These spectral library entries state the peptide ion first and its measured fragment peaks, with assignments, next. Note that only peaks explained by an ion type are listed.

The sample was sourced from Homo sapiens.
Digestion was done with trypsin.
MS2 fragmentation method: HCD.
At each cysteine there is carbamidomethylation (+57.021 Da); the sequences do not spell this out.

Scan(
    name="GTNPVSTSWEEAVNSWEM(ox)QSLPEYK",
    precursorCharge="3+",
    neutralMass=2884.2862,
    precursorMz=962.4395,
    mz=[129.102, 130.086, 136.076, 141.066, 147.113, 159.092, 169.134, 197.129, 198.087, 216.098, 227.102, 255.109, 273.120, 276.102, 292.167, 310.176, 370.173, 390.166, 439.217, 441.245, 452.212, 469.241, 517.205, 518.267, 536.272, 556.278, 639.308, 649.354, 736.392, 764.352, 864.445, 1011.484, 1076.528, 1123.517, 1140.524, 1326.611, 1413.651, 1527.686],
    h=[32, 16, 13, 41, 74, 110, 45, 21, 16, 13, 88, 35, 39, 39, 17, 274, 43, 72, 14, 38, 31, 43, 18, 16, 999, 16, 13, 84, 86, 17, 40, 67, 20, 14, 78, 59, 20, 53],
    ion=["y1-H2O", "y1-NH3", "immonium Y", "b2-H2O", "y1", "immonium W", "int(PV-CO)", "int(PV)", "int(TN-H2O)", "int(TN)", "int(PE)", "b3-H2O", "b3", "int(M(ox)Q)", "y2-H2O", "y2", "b4", "int(PEY)", "y3", "a5", "b5-NH3", "b5", "int(NSWE)", "y4-H2O", "y4", "b6", "b7-H2O", "y5", "y6", "y12²⁺", "y7", "y8", "y9-CH4SO", "y9-NH3", "y9", "y10", "y11", "y12"]
)
Probability: 99%

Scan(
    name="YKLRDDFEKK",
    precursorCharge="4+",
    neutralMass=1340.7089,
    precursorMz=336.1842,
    mz=[102.055, 120.081, 129.102, 129.594, 130.086, 136.076, 147.113, 257.197, 258.181, 272.171, 275.208, 276.163, 331.928, 332.179, 350.857, 385.220, 386.240, 387.163, 393.556, 396.206, 404.250, 405.213, 469.241, 469.741, 500.246, 516.778, 517.273, 525.783, 551.319],
    h=[96, 401, 864, 38, 174, 999, 169, 25, 26, 332, 96, 117, 55, 46, 143, 36, 81, 29, 61, 86, 54, 29, 26, 28, 259, 39, 72, 165, 25],
    ion=["immonium E", "immonium F", "y1-H2O", "y2-NH3²⁺", "y1-NH3", "immonium Y", "y1", "y2-H2O", "y2-NH3", "b4-H2O²⁺", "y2", "y4²⁺", "precursor-NH3⁴⁺", "precursor-NH3⁴⁺ M+1", "y8³⁺", "int(LRD)", "y3-H2O", "int(RDD)", "y9³⁺", "b6²⁺", "y3", "int(FEK)", "y7²⁺", "b7²⁺", "int(LRDD)", "y8-H2O²⁺", "y8-NH3²⁺", "y8²⁺", "y4"]
)
Probability: 99%

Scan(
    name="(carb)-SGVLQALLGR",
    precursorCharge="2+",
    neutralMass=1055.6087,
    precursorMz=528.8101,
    mz=[188.065, 232.140, 242.148, 259.140, 287.134, 313.187, 345.223, 385.746, 400.217, 458.308, 599.313, 640.378, 657.402, 770.486, 869.548, 926.569],
    h=[75, 265, 120, 466, 687, 48, 196, 48, 113, 208, 141, 157, 682, 999, 30, 92],
    ion=["b2", "y2", "int(LQ)", "a3", "b3", "int(LQA)", "y3", "y7²⁺", "b4", "y4", "b6", "y6-NH3", "y6", "y7", "y8", "y9"]
)
Probability: 99%

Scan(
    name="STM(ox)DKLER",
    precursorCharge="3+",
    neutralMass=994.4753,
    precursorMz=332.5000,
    mz=[158.093, 161.093, 171.077, 175.120, 189.088, 209.127, 244.130, 249.092, 263.071, 264.662, 273.175, 286.152, 287.137, 304.163, 326.497, 330.689, 346.107, 364.117, 372.208, 395.204, 404.207, 417.248, 422.732, 433.141, 445.727, 451.151, 454.730, 545.343, 643.350, 660.370],
    h=[28, 416, 68, 669, 307, 31, 72, 54, 82, 73, 84, 104, 26, 732, 107, 158, 23, 47, 277, 23, 648, 999, 261, 29, 96, 25, 445, 430, 21, 422],
    ion=["y1-NH3", "a2", "b2-H2O", "y1", "b2", "y3²⁺", "int(DK)", "int(TM(ox))", "int(M(ox)D)", "y4-NH3²⁺", "y4²⁺", "y2-H2O", "y2-NH3", "y2", "precursor-H2O³⁺", "y5²⁺", "int(TM(ox)D-H2O)", "int(TM(ox)D)", "y6-CH4SO²⁺", "y6-H2O²⁺", "y6²⁺", "y3", "y7-CH4SO²⁺", "b4-H2O", "y7-H2O²⁺", "b4", "y7²⁺", "y4", "y5-NH3", "y5"]
)
Probability: 99%